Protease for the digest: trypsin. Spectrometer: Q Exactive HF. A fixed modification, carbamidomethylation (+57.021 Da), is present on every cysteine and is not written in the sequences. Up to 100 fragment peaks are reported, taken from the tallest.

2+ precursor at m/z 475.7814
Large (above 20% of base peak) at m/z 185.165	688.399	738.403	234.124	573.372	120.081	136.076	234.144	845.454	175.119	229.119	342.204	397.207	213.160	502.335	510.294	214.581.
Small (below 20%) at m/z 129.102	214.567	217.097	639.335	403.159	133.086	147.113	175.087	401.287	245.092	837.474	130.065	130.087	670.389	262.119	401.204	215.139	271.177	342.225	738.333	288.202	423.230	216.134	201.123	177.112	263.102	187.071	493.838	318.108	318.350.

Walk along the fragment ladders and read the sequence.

With m/z 475.7814 and charge 2+, the precursor has a neutral mass of 949.548 Da.

y ladder, starting at 19.018 for water plus a proton, read from the C-terminus:
y1 147.113: +128.095 = K
y2 234.144: +87.031 = S
y3 397.207: +163.063 = Y
y4 510.294: +113.087 = L/I
y5 639.335: +129.041 = E
y6 738.403: +99.068 = V
y7 837.474: +99.071 = V
Taking the last y ion from MH+ leaves 113.08 = L/I

The peptide comes out as LVVELYSK, calculated mass 949.548 Da. Telling L from I takes more than these masses.

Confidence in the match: 0.99
Peak annotations:
| m/z | ion |
|---|---|
| 129.102 | y1-H2O |
| 130.087 | y1-NH3 |
| 136.076 | imm(Y) |
| 147.113 | y1 |
| 185.165 | a2 |
| 213.160 | b2 |
| 216.134 | y2-H2O |
| 234.144 | y2 |
| 342.204 | internal-VEL |
| 397.207 | y3 |
| 510.294 | y4 |
| 639.335 | y5 |
| 738.403 | y6 |
| 837.474 | y7 |